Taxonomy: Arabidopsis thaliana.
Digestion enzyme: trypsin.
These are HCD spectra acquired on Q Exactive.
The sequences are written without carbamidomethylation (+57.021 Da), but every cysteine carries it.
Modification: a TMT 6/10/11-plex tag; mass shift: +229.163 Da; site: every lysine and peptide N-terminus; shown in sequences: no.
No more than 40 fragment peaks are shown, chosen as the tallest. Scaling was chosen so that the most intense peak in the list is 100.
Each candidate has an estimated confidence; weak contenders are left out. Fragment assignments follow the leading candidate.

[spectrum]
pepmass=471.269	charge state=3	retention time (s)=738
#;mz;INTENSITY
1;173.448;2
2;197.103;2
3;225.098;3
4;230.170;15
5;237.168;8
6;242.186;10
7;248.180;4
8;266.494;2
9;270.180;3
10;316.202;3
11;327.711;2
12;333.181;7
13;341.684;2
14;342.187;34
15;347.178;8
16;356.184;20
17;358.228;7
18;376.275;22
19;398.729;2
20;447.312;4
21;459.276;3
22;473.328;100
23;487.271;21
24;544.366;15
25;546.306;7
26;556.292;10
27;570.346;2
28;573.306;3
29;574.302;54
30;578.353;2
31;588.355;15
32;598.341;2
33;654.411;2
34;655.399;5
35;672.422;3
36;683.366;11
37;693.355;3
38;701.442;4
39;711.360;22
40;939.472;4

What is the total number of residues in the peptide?
A total of 8 residues.

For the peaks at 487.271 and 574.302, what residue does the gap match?
Observed 87.031, residue mass 87.032, matched to serine (S).

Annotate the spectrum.
y1 (376.275); y2 (473.328); y2^2 (237.168); y3 (588.355); y4 (701.442); b1 (358.228); b2 (487.271); b3 (574.302); b4 (711.360); b4^2 (356.184); b6 (939.472); y3-H2O (570.346); b3-H2O (556.292); b4-H2O (693.355); b4-H2O^2 (347.178); a2 (459.276); a3 (546.306); a4 (683.366); int(SH-CO) (197.103); int(SH) (225.098); whole tag (230.170)

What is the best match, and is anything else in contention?
QESHIDPK
Certainty: 99%

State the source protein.
Calcium-binding EF hand family protein (ATEH1, Q9LM78), residues 238 to 245 (shared; other genes: 4).

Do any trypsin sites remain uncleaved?
Count: 0.

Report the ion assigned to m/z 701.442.
Peak at m/z 701.442, assigned y4: the last 4 residues (IDPK), charge 1+.

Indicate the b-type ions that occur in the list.
b1, b2, b3, b4 and b6.